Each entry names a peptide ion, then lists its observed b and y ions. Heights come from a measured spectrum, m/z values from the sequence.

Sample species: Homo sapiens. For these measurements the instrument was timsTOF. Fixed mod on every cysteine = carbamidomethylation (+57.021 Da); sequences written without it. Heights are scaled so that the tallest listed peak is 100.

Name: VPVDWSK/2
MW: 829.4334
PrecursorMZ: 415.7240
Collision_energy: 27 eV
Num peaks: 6
234.145 8 y2
411.224 11 b4
420.224 24 y3
535.251 57 y4
634.320 100 y5
731.372 30 y6

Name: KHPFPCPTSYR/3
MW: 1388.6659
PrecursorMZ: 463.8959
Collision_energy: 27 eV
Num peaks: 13
266.161 51 b2
363.214 100 b3
392.176 88 y6++
425.214 75 y3
440.703 60 y7++
510.282 44 b4
526.262 38 y4
607.335 31 b5
608.284 38 b10++
623.315 88 y5
767.366 62 b6
783.345 27 y6
880.398 52 y7

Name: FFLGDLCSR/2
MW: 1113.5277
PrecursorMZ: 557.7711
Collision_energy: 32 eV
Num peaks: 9
262.151 3 y2
295.144 4 b2
408.228 6 b3
422.182 15 y3
535.266 27 y4
650.293 17 y5
707.314 100 y6
820.398 84 y7
967.467 12 y8

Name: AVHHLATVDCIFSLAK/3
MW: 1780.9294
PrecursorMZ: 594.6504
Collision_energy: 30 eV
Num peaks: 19
315.180 55 b6++
418.266 36 y4
445.231 40 b4
472.751 35 b9++
477.242 55 y8++
552.766 100 b10++
558.315 27 b5
565.334 26 y5
629.352 86 b6
678.419 39 y6
726.359 22 b13++
730.399 51 b7
829.468 40 b8
838.449 44 y7
944.495 66 b9
953.476 37 y8
1052.544 55 y9
1104.526 39 b10
1217.609 17 b11

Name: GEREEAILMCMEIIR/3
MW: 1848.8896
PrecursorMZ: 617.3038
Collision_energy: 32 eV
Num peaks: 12
411.204 63 y6++
472.215 15 b4
530.330 45 y4
601.258 33 b5
661.370 100 y5
672.295 53 b6
785.379 33 b7
821.401 31 y6
898.463 55 b8
952.441 49 y7
1029.503 7 b9
1065.525 33 y8

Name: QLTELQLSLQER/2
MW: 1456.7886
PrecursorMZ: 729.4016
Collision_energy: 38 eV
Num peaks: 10
432.220 70 y3
472.240 40 b4
585.324 56 b5
632.336 37 y5
713.383 100 b6
745.420 25 y6
873.479 43 y7
986.563 42 y8
1115.605 34 y9
1216.653 25 y10

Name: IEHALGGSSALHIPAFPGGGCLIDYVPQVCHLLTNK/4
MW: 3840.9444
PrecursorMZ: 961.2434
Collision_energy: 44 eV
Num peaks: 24
362.203 23 y3
380.193 25 b3
451.230 31 b4
564.314 43 b5
587.304 74 b12++
588.372 43 y5
621.336 54 b6
643.846 68 b13++
725.430 28 y6
793.903 40 y13++
801.425 57 b16++
850.445 19 y14++
885.461 36 y7
906.973 63 b19++
923.458 30 b10
1015.499 48 b21++
1015.514 32 y17++
1036.542 18 b11
1072.535 54 y19++
1186.097 100 b24++
1194.596 33 y21++
1209.641 35 y10
1278.641 41 y23++
1308.709 37 y11

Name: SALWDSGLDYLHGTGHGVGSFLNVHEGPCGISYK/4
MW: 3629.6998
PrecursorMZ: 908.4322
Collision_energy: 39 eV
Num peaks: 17
458.240 55 b4
567.314 65 y5
573.267 52 b5
574.264 44 y10++
660.299 42 b6
708.333 100 b13++
717.320 27 b7
727.344 35 y6
855.897 17 b16++
881.419 31 y8
884.408 7 b17++
933.942 60 b18++
960.967 55 y18++
1010.461 45 y9
1147.520 44 y10
1205.572 47 y23++
1246.589 26 y11

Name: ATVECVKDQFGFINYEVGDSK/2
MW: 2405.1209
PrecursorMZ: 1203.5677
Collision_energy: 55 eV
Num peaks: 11
349.172 33 y3
406.193 69 y4
505.262 100 y5
634.304 67 y6
788.397 26 b7
797.368 59 y7
911.411 10 y8
1031.483 30 b9
1178.551 68 b10
1228.584 31 y11
1618.738 10 y14

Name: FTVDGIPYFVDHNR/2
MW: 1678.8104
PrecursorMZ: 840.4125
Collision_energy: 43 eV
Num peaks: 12
249.123 56 b2
289.162 32 y2
426.221 49 y3
520.240 38 b5
541.248 77 y4
633.324 50 b6
640.316 51 y5
730.377 39 b7
787.385 33 y6
950.448 17 y7
1047.501 100 y8
1217.606 22 y10

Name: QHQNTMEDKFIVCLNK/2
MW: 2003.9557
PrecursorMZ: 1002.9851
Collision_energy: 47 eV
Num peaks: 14
266.125 51 b2
394.183 61 b3
508.226 44 b4
534.270 49 y4
609.274 18 b5
633.339 43 y5
746.423 100 y6
869.357 42 b7
984.384 35 b8
1021.586 19 y8
1112.479 45 b9
1136.613 47 y9
1265.656 64 y10
1471.700 48 b12

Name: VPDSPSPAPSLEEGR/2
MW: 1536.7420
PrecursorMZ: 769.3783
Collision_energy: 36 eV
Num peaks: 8
399.187 65 b4
583.272 58 b6
751.362 42 b8
787.394 49 y7
955.484 34 y9
1042.516 100 y10
1139.569 41 y11
1226.601 23 y12